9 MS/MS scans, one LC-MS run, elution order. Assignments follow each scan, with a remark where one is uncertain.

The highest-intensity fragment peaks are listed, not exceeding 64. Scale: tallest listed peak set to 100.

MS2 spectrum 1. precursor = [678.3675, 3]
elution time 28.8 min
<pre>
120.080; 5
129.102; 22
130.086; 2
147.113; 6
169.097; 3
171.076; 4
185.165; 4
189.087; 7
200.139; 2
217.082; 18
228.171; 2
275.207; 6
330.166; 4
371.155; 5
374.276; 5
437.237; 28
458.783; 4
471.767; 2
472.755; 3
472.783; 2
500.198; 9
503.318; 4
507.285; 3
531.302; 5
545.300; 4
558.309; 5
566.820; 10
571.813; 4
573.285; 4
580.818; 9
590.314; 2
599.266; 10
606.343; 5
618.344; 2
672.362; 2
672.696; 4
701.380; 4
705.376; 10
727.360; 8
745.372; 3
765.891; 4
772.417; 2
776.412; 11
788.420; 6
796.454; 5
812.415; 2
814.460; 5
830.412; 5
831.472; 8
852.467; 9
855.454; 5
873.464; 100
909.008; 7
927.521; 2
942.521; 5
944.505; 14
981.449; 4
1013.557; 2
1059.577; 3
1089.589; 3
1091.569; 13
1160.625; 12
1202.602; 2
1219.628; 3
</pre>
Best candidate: QITEVQRDASIDPFGVKK at M+2
Confidence: likely
Neutral mass: 2032.081 Da (M+2 peak)
Fragment assignments: 147.11 [y(1)] | 275.21 [y(2)] | 374.28 [y(3)] | 531.30 [y(10)++] | 727.36 [b(13)++] | 129.10 [y(1)-H2O] | 130.09 [y(1)-NH3] | 120.08 [immonium F]

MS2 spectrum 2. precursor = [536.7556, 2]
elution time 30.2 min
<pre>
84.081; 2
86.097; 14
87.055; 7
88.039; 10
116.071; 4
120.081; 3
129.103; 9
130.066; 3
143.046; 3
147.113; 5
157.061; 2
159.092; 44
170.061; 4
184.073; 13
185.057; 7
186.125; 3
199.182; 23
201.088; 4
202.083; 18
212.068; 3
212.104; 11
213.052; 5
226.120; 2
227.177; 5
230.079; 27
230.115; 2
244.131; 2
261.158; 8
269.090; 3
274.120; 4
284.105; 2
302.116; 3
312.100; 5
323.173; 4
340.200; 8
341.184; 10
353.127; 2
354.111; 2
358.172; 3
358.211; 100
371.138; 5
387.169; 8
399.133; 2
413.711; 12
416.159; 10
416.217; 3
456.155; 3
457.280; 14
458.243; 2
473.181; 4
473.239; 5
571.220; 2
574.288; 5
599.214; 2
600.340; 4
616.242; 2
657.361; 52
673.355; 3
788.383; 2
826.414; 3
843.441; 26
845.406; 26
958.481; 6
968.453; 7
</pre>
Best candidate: NDWGE[+14.0157]VPNK
Confidence: very likely
Formula: C47H69N13O16; Intensity explained: 71%; Cleavages seen: 7 of 8; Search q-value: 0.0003; Neutral mass: 1071.497 Da
Fragment assignments: 147.11 [y(1)] | 261.16 [y(2)] | 358.21 [y(3)] | 457.28 [y(4)] | 600.34 [y(5)] | 657.36 [y(6)] | 843.44 [y(7)] | 230.08 [b(2)] | 416.16 [b(3)] | 473.18 [b(4)] | 616.24 [b(5)] | 129.10 [y(1)-H2O] | 244.13 [y(2)-NH3] | 340.20 [y(3)-H2O] | 341.18 [y(3)-NH3] | 826.41 [y(7)-NH3] | 413.71 [y(7)-NH3++] | 212.07 [b(2)-H2O] | 213.05 [b(2)-NH3] | 399.13 [b(3)-NH3] | 456.16 [b(4)-NH3] | 599.21 [b(5)-NH3] | 87.06 [a(1)] | 202.08 [a(2)] | 201.09 [int GE[+14.0157]] | 212.10 [int PN] | 274.12 [int DW-CO] | 302.12 [int DW] | 387.17 [int WGE[+14.0157]] | 84.08 [immonium K-NH3] | 88.04 [immonium D] | 159.09 [immonium W]

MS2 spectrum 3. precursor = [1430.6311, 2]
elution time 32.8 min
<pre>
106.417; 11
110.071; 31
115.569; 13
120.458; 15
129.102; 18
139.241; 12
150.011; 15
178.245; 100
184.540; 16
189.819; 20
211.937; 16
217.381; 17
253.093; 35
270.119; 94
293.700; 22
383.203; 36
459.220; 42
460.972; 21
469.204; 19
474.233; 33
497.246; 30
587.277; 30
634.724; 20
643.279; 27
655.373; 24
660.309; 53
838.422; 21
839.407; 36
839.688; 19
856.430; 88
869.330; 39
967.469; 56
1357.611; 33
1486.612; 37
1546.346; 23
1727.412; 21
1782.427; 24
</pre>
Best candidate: TKNDGAGQYGYNAYSNGDQPVYNIHN
Confidence: very likely
Formula: C123H174N36O44; Intensity explained: 57%; Cleavages seen: 8 of 25; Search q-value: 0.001; Neutral mass: 2859.248 Da
Fragment assignments: 270.12 [y(2)] | 383.20 [y(3)] | 497.25 [y(4)] | 660.31 [y(5)] | 856.43 [y(7)] | 1357.61 [y(12)] | 459.22 [b(4)] | 587.28 [b(6)] | 253.09 [y(2)-NH3] | 643.28 [y(5)-NH3] | 839.41 [y(7)-NH3] | 967.47 [y(8)-NH3] | 1486.61 [b(14)-NH3] | 474.23 [int PVYN] | 110.07 [immonium H]

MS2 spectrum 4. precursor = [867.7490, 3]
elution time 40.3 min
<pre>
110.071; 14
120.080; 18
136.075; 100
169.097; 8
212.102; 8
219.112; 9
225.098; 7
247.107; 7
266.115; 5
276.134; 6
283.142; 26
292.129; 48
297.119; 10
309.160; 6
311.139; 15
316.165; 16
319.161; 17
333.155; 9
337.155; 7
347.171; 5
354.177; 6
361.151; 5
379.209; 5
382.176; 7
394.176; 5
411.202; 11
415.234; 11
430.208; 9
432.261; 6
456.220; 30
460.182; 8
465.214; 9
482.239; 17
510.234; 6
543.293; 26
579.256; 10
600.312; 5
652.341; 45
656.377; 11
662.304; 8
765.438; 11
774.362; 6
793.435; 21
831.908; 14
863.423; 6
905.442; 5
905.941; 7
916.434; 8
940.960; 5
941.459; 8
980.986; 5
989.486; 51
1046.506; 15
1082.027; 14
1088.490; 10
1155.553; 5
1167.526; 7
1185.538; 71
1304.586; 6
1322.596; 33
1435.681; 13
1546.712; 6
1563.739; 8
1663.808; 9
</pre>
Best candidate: GAYFANPAFVQIHPTC[+119.0041]IPVHGDK
Confidence: very likely
Formula: C118H173N31O32S2; Intensity explained: 81%; Cleavages seen: 15 of 22; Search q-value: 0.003; Protein match: succinate dehydrogenase (sdhA, A0A0S3UKA6); Neutral mass: 2600.225 Da
Fragment assignments: 319.16 [y(3)] | 456.22 [y(4)] | 652.34 [y(6)] | 1088.49 [y(9)] | 1185.54 [y(10)] | 1322.60 [y(11)] | 1435.68 [y(12)] | 1563.74 [y(13)] | 831.91 [y(14)++] | 905.44 [y(15)++] | 940.96 [y(16)++] | 989.49 [y(17)++] | 1046.51 [y(18)++] | 1082.03 [y(19)++] | 1155.55 [y(20)++] | 292.13 [b(3)] | 510.23 [b(5)] | 1167.53 [y(10)-H2O] | 1304.59 [y(11)-H2O] | 1546.71 [y(13)-NH3] | 774.36 [b(8)-H2O] | 482.24 [a(5)] | 169.10 [int PA] | 212.10 [int NP] | 219.11 [int FA] | 283.14 [int ANP] | 311.14 [int YF] | 316.17 [int PAF] | 333.16 [int FAN] | 354.18 [int ANPA] | 379.21 [int QIH] | 382.18 [int AYF] | 415.23 [int PAFV] | 430.21 [int FANP] | 543.29 [int PAFVQ] | 656.38 [int PAFVQI] | 110.07 [immonium H] | 120.08 [immonium F] | 136.08 [immonium Y] | 905.94 [y(15)++ M+1] | 941.46 [y(16)++ M+1]

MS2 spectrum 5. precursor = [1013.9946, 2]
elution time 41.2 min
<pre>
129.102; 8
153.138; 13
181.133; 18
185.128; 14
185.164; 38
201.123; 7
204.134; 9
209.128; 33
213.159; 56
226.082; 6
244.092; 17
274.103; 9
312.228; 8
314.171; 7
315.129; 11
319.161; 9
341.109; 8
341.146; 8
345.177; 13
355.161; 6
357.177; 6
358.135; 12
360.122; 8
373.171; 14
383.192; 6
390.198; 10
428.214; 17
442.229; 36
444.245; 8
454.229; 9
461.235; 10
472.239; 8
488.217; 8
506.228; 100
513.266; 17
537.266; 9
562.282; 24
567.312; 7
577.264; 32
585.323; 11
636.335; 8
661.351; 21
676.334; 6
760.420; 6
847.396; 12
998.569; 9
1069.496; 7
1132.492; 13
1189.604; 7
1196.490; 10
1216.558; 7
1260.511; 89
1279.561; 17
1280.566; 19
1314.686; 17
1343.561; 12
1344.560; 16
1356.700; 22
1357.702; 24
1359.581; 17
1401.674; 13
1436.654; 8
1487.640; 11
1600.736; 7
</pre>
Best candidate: LAENDQPAGDLT[+27.9949]VITAADGK
Confidence: long shot
Neutral mass: 2025.975 Da
Fragment assignments: 204.13 [y(2)] | 319.16 [y(3)] | 390.20 [y(4)] | 461.24 [y(5)] | 562.28 [y(6)] | 1356.70 [y(14)] | 185.13 [b(2)] | 314.17 [b(3)] | 428.21 [b(4)] | 129.10 [y(1)-H2O] | 373.17 [y(4)-NH3] | 1357.70 [y(14) M+1]

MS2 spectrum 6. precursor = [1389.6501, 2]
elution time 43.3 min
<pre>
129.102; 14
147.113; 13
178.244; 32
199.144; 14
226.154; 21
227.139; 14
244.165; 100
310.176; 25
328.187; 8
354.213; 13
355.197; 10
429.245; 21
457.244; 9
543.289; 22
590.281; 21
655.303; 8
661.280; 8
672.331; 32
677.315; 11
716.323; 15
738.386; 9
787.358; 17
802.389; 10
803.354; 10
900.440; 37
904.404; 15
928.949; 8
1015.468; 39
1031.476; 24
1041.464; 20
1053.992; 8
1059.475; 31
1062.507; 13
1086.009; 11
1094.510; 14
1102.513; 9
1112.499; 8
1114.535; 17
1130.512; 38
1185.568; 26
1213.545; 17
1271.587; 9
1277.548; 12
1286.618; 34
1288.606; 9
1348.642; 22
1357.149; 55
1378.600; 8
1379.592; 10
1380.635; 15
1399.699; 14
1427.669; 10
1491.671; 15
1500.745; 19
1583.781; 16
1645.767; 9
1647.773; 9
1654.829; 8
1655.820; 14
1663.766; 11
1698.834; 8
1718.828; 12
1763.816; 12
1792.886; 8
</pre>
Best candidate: [+43.0058]-ISTFDSGSTHAMTLTAVDLDENGQPK
Confidence: likely
Neutral mass: 2777.286 Da
Fragment assignments: 147.11 [y(1)] | 244.17 [y(2)] | 429.25 [y(4)] | 543.29 [y(5)] | 672.33 [y(6)] | 787.36 [y(7)] | 900.44 [y(8)] | 1015.47 [y(9)] | 1114.54 [y(10)] | 1185.57 [y(11)] | 1286.62 [y(12)] | 1399.70 [y(13)] | 1500.75 [y(14)] | 1379.59 [b(13)] | 1763.82 [b(17)] | 1053.99 [b(20)++] | 226.15 [y(2)-H2O] | 227.14 [y(2)-NH3] | 354.21 [y(3)-H2O] | 355.20 [y(3)-NH3] | 655.30 [y(6)-NH3] | 129.10 [a(1)] | 1380.64 [precursor-H2O++] | 328.19 [int VDL]

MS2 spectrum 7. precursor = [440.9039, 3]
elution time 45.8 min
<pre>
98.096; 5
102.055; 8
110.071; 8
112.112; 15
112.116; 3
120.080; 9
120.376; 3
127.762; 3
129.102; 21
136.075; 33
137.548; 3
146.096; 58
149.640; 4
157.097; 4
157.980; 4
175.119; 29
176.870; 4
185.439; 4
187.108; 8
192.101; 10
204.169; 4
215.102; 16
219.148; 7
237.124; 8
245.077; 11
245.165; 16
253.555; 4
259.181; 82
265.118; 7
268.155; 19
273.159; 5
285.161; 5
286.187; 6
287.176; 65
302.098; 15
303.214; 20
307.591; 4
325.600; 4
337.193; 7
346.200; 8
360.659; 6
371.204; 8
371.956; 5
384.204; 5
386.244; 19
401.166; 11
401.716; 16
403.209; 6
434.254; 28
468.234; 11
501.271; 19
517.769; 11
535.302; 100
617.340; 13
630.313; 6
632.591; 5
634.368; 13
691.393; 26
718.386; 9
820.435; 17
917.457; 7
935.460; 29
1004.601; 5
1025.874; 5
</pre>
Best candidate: [+26.0157]-IFVDEGVTMKR
Confidence: very likely
Intensity explained: 72%; Cleavages seen: 9 of 10; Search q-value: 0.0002; Protein match: Large ribosomal subunit protein uL22 (rplV, A0A0H5B632); Neutral mass: 1319.690 Da
Fragment assignments: 175.12 [y(1)] | 303.21 [y(2)] | 434.25 [y(3)] | 535.30 [y(4)] | 268.16 [y(4)++] | 634.37 [y(5)] | 691.39 [y(6)] | 346.20 [y(6)++] | 820.44 [y(7)] | 935.46 [y(8)] | 468.23 [y(8)++] | 517.77 [y(9)++] | 287.18 [b(2)] | 386.24 [b(3)] | 501.27 [b(4)] | 630.31 [b(5)] | 286.19 [y(2)-NH3] | 617.34 [y(5)-NH3] | 337.19 [y(6)-H2O++] | 401.72 [y(7)-H2O++] | 917.46 [y(8)-H2O] | 112.11 [a(1)] | 259.18 [a(2)] | 129.10 [int GV-CO] | 157.10 [int GV] | 187.11 [int VD-CO] | 215.10 [int VD] | 245.08 [int DE] | 302.10 [int DEG] | 401.17 [int VDEG] | 102.06 [immonium E] | 120.08 [immonium F]

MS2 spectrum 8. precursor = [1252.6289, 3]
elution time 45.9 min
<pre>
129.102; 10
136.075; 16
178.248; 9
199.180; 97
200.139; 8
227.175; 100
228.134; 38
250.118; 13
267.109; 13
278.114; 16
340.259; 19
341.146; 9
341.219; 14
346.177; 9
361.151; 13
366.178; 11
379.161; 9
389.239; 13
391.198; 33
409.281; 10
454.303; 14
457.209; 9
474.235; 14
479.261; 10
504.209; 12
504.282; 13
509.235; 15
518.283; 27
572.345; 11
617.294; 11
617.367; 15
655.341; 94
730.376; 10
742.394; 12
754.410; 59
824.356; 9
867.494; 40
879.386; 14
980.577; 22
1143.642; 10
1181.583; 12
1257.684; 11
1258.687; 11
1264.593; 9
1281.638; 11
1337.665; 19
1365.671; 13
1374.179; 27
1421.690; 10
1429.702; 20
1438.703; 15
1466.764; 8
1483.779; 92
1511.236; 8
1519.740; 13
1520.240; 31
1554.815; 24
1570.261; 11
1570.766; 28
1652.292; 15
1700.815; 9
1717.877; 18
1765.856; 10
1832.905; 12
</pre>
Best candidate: LILNYTYQGQTANE[+14.0157]GTK[+14.0157]DYAPENYIIVHELEK
Confidence: likely
Alternatives: LILNYTYQGQTANE[+14.0157]GTKD[+14.0157]YAPENYIIVHELEK (long shot)
The peaks do not settle the modification site.
Neutral mass: 3754.865 Da
Fragment assignments, assuming the first: 389.24 [y(3)] | 518.28 [y(4)] | 655.34 [y(5)] | 754.41 [y(6)] | 867.49 [y(7)] | 980.58 [y(8)] | 1143.64 [y(9)] | 1257.68 [y(10)] | 1483.78 [y(12)] | 742.39 [y(12)++] | 1554.82 [y(13)] | 1717.88 [y(14)] | 1832.91 [y(15)] | 1281.64 [y(22)++] | 1374.18 [y(24)++] | 1519.74 [y(26)++] | 1570.26 [y(27)++] | 227.18 [b(2)] | 340.26 [b(3)] | 454.30 [b(4)] | 617.37 [b(5)] | 129.10 [y(1)-H2O] | 1466.76 [y(12)-NH3] | 1365.67 [y(24)-NH3++] | 1429.70 [y(25)-NH3++] | 1511.24 [y(26)-NH3++] | 199.18 [a(2)] | 200.14 [int LN-CO] | 228.13 [int LN] | 250.12 [int NY-CO] | 267.11 [int HE] | 278.11 [int NY] | 341.15 [int PEN] | 341.22 [int ILN] | 361.15 [int NYT-H2O] | 366.18 [int VHE] | 379.16 [int NYT] | 391.20 [int LNY] | 479.26 [int IVHE] | 504.21 [int PENY] | 504.28 [int ILNY] | 509.24 [int HELE] | 617.29 [int PENYI] | 730.38 [int PENYII] | 136.08 [immonium Y] | 1258.69 [y(10) M+1] | 1520.24 [y(26)++ M+1] | 1570.77 [y(27)++ M+1]

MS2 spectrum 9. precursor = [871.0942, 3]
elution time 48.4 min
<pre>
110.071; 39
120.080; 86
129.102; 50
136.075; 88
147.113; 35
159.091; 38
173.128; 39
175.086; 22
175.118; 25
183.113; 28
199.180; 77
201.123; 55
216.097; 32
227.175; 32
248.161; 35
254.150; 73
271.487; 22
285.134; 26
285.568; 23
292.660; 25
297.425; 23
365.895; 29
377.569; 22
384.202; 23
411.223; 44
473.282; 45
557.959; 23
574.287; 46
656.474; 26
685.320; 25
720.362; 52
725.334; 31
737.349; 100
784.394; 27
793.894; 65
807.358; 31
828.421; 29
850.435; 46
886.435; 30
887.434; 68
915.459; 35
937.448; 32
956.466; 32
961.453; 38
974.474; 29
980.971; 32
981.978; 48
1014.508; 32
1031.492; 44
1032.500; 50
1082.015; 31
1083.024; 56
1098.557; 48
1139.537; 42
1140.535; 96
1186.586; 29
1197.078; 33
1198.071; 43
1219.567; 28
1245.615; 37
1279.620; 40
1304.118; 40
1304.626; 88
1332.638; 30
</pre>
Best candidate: ISALYE[+14.0157]HGVNFSSNDLLYYYTK
Confidence: very likely
Formula: C122H175N27O37; Intensity explained: 36%; Cleavages seen: 11 of 21; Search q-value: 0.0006; Neutral mass: 2610.261 Da
Fragment assignments: 147.11 [y(1)] | 248.16 [y(2)] | 411.22 [y(3)] | 574.29 [y(4)] | 737.35 [y(5)] | 850.44 [y(6)] | 1279.62 [y(10)] | 201.12 [b(2)] | 828.42 [b(7)] | 1098.56 [b(10)] | 1245.62 [b(11)] | 129.10 [y(1)-H2O] | 1197.08 [y(20)-H2O++] | 183.11 [b(2)-H2O] | 254.15 [b(3)-H2O] | 173.13 [a(2)] | 110.07 [immonium H] | 120.08 [immonium F] | 136.08 [immonium Y]

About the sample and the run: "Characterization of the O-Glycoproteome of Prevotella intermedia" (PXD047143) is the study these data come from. The sample originates from Prevotella intermedia ATCC 25611 = DSM 20706. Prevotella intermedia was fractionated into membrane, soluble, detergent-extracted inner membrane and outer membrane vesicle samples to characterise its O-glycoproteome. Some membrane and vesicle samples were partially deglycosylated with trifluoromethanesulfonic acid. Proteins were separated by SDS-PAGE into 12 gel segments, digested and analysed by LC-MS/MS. The proteins were cleaved with trypsin. What were the spectra measured on? Orbitrap Fusion Lumos.